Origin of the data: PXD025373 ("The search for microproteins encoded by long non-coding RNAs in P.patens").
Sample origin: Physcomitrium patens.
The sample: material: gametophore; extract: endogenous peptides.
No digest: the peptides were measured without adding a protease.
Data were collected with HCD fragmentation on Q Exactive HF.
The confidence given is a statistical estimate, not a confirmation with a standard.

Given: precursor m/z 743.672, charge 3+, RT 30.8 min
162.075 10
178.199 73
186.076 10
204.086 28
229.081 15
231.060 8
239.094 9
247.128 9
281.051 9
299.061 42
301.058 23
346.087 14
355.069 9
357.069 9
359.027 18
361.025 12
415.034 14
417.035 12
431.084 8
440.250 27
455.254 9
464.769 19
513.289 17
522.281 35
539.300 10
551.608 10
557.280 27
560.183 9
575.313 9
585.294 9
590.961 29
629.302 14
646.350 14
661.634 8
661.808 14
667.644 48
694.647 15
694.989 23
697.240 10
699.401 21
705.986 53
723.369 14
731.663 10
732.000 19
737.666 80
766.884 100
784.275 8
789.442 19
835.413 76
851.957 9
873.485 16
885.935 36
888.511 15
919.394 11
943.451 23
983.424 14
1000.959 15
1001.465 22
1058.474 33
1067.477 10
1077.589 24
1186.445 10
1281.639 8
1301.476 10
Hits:
1) (ac)-ADDDTHSSSVEDRVRAAQVE, secure, 99%
PTMs: acetylation on the N-terminus
Calculated monoisotopic mass: 2227.9941 Da
Share of listed intensity explained: 50%
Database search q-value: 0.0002
Taxon: Physcomitrium patens
Neutral mass: 2227.994 Da
Identified fragments: 766.884 -> y14²⁺, 737.666 -> prec-H2O³⁺, 835.413 -> y15²⁺, 705.986 -> y19³⁺, 667.644 -> y18³⁺, 885.935 -> y16²⁺, 522.281 -> y9²⁺, 1058.474 -> y19²⁺, 943.451 -> y17²⁺, 1001.465 -> y18²⁺+i, 464.769 -> y8²⁺, 1000.959 -> y18²⁺, 229.081 -> b2, 629.302 -> y17³⁺, 723.369 -> y13²⁺, 983.424 -> b18-NH3²⁺, 346.087 -> int DDD, 919.394 -> b17-NH3²⁺, 697.240 -> b6, 1301.476 -> b12, 1186.445 -> b11, 560.183 -> b5, 247.128 -> y2, 784.275 -> b7